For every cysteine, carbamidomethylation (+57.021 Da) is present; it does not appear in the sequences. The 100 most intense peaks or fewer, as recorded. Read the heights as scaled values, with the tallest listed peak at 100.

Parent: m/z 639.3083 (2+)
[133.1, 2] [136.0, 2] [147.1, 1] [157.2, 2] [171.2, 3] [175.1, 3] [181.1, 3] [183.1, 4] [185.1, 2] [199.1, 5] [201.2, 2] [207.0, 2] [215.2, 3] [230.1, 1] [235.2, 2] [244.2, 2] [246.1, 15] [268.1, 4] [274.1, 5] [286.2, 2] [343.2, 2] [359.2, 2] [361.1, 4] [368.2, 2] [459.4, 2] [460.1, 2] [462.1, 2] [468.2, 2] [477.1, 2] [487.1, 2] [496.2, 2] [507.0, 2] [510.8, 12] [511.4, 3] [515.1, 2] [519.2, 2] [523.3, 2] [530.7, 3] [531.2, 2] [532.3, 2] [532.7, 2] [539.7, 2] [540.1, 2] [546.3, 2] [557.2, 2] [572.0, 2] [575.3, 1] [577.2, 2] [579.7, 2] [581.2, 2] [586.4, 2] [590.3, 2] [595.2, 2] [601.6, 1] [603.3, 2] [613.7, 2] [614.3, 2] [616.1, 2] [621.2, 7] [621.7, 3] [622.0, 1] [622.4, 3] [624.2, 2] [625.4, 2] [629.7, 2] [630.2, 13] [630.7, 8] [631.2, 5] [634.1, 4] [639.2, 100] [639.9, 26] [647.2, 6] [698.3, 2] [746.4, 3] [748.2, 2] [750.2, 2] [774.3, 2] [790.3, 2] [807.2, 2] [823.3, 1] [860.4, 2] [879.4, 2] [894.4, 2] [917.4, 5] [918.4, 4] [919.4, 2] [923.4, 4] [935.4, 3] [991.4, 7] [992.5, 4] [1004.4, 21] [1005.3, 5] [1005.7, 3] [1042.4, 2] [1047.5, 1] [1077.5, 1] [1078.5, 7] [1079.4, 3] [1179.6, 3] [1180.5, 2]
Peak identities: 175.1 y1; 246.1 y2; 359.2 y3; 519.2 y4; 647.2 y5; 746.4 y6; 860.4 y7; 917.4 y8; 459.4 y8 2+; 1004.4 y9; 274.1 b2; 361.1 b3; 157.2 y1-H2O; 343.2 b3-H2O; 515.1 b5-NH3; 133.1 a1; 603.3 a6; 630.2 parent-H2O 2+; 918.4 y8 isotope; 1005.3 y9 isotope
Rank 1: CLSGNVQCLAR 0.99
Modified residues: only the fixed ones
Theoretical neutral mass: 1276.6016 Da
Precursor mass error: +0.3 ppm
Matched intensity: 24%
Bonds covered: 9 of 10
Precursor neutral mass: 1276.602 Da
Order taken from the database: C1-L2

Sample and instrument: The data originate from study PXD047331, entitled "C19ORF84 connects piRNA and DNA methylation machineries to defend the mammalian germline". Sample source (organism): Mus musculus. The peptides come from proteins digested with trypsin. The mass spectrometer used was Orbitrap Fusion Lumos, with HCD as the fragmentation method. Fragments were measured at unit resolution, so match them within 0.5 m/z.